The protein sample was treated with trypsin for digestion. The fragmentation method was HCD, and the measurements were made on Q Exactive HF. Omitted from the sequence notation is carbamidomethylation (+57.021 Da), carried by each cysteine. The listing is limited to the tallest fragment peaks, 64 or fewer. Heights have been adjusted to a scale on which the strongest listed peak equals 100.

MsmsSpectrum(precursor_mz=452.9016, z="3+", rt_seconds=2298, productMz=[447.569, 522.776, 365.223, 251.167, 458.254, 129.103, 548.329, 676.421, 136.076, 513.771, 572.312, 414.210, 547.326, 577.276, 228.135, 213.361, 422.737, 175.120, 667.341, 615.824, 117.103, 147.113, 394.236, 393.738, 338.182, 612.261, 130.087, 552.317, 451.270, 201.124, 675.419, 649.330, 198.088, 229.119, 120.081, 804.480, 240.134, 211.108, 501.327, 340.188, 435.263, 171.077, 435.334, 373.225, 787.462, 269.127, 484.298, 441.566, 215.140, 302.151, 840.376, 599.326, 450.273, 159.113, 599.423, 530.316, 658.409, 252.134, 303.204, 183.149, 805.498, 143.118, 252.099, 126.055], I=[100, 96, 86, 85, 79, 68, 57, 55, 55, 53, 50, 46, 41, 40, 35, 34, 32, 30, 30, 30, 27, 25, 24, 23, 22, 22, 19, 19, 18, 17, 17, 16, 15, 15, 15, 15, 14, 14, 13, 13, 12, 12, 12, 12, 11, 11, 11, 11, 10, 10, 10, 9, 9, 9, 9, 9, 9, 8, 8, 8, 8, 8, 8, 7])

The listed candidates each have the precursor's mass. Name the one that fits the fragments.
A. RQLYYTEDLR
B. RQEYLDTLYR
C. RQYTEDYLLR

Pick B, RQEYLDTLYR.

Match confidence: 0.99
Fragment matches: {"Y immonium": 136.076, "y1": 175.120, "y2": 338.182, "b3": 414.210, "y3": 451.270, "y4": 552.317, "b4": 577.276, "y5-H2O": 649.330, "y5": 667.341}